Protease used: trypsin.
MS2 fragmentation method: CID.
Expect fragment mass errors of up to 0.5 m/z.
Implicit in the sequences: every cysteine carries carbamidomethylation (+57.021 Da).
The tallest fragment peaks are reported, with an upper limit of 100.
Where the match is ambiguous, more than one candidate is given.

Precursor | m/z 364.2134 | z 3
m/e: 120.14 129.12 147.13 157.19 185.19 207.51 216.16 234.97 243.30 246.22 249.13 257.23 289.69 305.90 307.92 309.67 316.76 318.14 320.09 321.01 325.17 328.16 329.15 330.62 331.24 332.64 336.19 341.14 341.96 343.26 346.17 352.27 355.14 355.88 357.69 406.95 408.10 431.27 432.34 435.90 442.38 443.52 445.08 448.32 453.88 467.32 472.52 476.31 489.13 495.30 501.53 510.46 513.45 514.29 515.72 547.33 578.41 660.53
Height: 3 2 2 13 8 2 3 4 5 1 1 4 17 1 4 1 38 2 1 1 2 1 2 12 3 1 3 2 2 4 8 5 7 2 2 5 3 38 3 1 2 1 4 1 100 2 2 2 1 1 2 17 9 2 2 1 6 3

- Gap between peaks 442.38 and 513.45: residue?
  The peaks are 71.07 apart, matching alanine (A) with residue mass 71.04.

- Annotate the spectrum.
  y4 at 431.27, y5 at 578.41, y5 2+ at 289.69, y8 2+ at 453.88, y9 2+ at 510.46, b2 at 185.19, b4 at 442.38, b5 at 513.45, b5 2+ at 257.23, b6 at 660.53, b6 2+ at 330.62, y1-H2O at 129.12, y3-NH3 at 343.26, a2 or b3 2+ at 157.19, imm F at 120.14, y4 M+1 at 432.34, b5 M+1 at 514.29

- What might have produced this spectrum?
  - AIKEAFANVK | 0.99